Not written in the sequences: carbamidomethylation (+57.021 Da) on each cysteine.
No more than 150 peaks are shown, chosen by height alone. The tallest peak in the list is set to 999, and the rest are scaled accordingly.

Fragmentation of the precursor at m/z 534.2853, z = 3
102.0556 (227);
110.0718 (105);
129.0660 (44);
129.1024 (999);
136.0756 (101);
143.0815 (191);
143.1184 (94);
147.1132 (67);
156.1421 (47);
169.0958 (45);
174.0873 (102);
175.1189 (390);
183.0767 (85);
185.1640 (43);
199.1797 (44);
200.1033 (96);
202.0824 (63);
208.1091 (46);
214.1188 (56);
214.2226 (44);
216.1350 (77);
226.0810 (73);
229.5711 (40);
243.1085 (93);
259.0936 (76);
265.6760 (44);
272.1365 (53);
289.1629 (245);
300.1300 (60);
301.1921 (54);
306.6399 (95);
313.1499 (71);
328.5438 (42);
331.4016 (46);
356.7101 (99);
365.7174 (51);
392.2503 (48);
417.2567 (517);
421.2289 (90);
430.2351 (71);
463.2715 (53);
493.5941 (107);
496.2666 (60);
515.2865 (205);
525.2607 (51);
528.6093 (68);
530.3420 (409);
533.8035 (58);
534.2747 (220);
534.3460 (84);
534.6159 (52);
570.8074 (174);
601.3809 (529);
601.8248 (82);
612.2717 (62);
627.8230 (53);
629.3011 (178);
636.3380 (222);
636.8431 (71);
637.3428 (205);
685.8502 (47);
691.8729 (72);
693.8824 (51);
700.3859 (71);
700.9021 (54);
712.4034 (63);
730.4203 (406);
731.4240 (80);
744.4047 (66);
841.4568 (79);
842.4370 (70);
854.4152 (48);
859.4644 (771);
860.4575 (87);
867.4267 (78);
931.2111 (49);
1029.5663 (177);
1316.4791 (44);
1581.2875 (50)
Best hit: NSKNQGIEEALKNR 99%
PTMs: none; Calculated monoisotopic mass: 1599.8329 Da; Cleavages seen: 12 of 13; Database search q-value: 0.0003; Protein: Vinculin (VCL, P18206); Precursor neutral mass: 1599.834 Da; Stretches of unproven order: N4-Q5
Peak labels: 859.4644 y7, 601.3809 y5, 417.2567 y3, 530.3420 y4, 730.4203 y6, 175.1189 y1, 289.1629 y2, 102.0556 immonium E, 636.3380 y11^2+, 515.2865 y9^2+, 629.3011 b6, 1029.5663 y9, 570.8074 y10-17^2+, 174.0873 a2, 356.7101 y6-18^2+, 306.6399 b6-17^2+, 243.1085 internal NQ, 421.2289 y7-18^2+, 731.4240 y6 13C, 841.4568 y7-18, 216.1350 internal SK, 259.0936 internal EE, 691.8729 y12-17^2+, 430.2351 y7^2+, 636.8431 y11^2+ 13C, 313.1499 b3-17, 700.3859 y12^2+, 842.4370 y7-17, 528.6093 precursor-17^3+, 202.0824 b2, 712.4034 y6-18, 612.2717 b6-17, 496.2666 y13^3+, 300.1300 internal NQG, 301.1921 y5^2+, 272.1365 y2-17, 627.8230 y11-17^2+, 365.7174 y6^2+, 265.6760 y4^2+

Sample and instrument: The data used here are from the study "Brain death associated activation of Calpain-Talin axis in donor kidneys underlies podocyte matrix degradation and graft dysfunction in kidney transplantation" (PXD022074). Organism of origin: Homo sapiens. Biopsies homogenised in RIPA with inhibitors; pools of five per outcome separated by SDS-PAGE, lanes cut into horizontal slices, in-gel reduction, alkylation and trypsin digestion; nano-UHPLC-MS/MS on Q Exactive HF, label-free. The proteins underwent trypsin digestion. MS/MS acquired on Q Exactive HF.